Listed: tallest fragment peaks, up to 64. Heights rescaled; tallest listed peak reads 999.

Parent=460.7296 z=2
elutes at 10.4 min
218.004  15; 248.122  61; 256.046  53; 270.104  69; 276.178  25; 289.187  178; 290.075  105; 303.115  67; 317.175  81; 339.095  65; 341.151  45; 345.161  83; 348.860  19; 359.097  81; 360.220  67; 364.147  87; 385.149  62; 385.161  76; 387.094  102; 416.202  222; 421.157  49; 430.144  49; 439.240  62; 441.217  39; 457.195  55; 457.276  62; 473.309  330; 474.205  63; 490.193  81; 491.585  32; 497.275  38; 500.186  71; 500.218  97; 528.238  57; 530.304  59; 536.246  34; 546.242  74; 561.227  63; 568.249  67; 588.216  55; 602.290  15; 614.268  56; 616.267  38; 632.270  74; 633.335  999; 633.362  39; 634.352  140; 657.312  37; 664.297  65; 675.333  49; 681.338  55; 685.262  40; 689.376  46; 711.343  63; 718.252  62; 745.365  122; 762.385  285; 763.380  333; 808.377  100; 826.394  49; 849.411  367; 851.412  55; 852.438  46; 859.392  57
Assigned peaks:
289.187 y3 +AAK
360.220 y4 +A
473.309 y5 +L
633.335 y6 +C(+57.02)
317.175 y6++
762.385 y7 +E
849.411 y8 +S
561.227 b5
632.270 b6 +A
745.365 y7-NH3
416.202 y8-H2O++
270.104 b3-H2O
430.144 b4-H2O
614.268 b6-H2O
345.161 int. C(+57.02)LA
474.205 int. EC(+57.02)LA
490.193 int. SEC(+57.02)L
Possible sequences:
* ASEC(+57.02)LAAAK (confidence 99%)
Chemical formula: C37H65N11O14S
Calculated monoisotopic mass: 919.4433 Da
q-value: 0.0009
Organism: Flavobacterium johnsoniae
Residues the ladder does not order: A7-K9

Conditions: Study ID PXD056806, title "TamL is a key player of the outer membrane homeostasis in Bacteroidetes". Material from Flavobacterium johnsoniae was analysed. Recorded for this sample: medium: CYE medium. For digestion, trypsin was used. The instrument in this experiment was timsTOF Pro.